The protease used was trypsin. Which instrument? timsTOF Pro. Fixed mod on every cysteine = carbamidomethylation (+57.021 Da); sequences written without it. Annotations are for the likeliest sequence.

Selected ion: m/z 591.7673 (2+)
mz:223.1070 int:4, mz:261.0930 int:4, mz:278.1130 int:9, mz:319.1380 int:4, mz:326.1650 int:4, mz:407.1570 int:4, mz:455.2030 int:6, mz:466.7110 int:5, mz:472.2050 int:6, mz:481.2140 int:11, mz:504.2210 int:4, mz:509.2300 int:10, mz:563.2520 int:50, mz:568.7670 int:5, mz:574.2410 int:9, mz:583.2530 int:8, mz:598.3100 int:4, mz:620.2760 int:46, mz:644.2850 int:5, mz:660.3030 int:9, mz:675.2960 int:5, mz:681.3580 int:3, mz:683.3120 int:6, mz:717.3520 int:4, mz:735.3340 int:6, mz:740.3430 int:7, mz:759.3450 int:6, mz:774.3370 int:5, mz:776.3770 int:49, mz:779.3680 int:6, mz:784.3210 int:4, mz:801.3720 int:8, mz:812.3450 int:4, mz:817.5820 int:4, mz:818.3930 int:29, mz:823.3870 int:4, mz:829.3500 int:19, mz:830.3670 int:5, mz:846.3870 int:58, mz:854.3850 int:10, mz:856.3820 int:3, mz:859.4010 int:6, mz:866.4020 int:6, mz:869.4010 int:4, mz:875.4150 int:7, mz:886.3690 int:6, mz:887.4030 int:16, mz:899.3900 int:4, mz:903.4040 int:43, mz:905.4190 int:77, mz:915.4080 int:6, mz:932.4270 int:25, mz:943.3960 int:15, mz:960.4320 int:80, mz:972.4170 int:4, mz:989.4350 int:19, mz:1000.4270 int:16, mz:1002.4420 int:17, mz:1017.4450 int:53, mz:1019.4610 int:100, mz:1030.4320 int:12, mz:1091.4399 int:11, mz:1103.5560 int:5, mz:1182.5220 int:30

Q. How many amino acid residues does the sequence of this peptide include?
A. 10 residues in total.

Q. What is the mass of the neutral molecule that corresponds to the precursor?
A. Mass (neutral) 1181.520 Da, computed as (m/z − 1.00728) × 2.

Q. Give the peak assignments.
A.
mz,ion
223.1070,y2
278.1130,b2
319.1380,y4-H2O
407.1570,b3
455.2030,int(PWGGG)
472.2050,b8-NH3++
509.2300,b9++
563.2520,b4
583.2530,p-NH3++
620.2760,y6
660.3030,b5
759.3450,y7-NH3
776.3770,y7
818.3930,a6
829.3500,b6-NH3
846.3870,b6
875.4150,a7
886.3690,b7-NH3
887.4030,y8-H2O
903.4040,b7
905.4190,y8
932.4270,a8
943.3960,b8-NH3
960.4320,b8
1000.4270,b9-NH3
1002.4420,y9-NH3
1017.4450,b9
1019.4610,y9
1182.5220,p

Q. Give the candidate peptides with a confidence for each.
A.
1. YNERPWGGGF, 99%

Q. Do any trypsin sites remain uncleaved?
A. There are none.